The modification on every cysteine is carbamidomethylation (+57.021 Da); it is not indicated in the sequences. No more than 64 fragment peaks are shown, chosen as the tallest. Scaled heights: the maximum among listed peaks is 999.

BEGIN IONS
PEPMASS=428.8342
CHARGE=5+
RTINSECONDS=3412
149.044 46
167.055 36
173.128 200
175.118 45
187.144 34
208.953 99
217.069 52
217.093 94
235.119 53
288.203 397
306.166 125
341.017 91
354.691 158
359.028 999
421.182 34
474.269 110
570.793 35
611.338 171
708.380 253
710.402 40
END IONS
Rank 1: ITVNKKDVEEYIPHADLR (90%)
Mods: none; Precursor mass error: +1.0 ppm; Explained intensity: 39%; Bonds covered: 5 of 17; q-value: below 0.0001; Protein: Small ribosomal subunit protein uS9 (rpsI, Q8DW97); Location: 28-45; Species: Streptococcus mutans; Neutral mass: 2139.135 Da; Residues whose order the peaks leave open: I1-I12, A15-D16
Marked peaks: y1 175.118; a2 187.144; PH internal 235.119; y2 288.203; y5²⁺ 306.166; y6²⁺ 354.691; PHAD internal 421.182; y4 474.269; y6 708.380

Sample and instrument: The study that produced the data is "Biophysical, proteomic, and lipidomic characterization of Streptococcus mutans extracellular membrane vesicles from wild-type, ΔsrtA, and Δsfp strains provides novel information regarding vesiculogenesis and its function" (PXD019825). organism=Streptococcus mutans serotype C. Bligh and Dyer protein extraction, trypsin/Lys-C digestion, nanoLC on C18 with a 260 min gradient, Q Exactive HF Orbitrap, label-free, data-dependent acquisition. Conditions of this sample: material: cytoplasmic membrane; medium: Terleckyj defined medium; genotype: sfp deletion. The sample was digested using trypsin. Spectrometer: Q Exactive HF.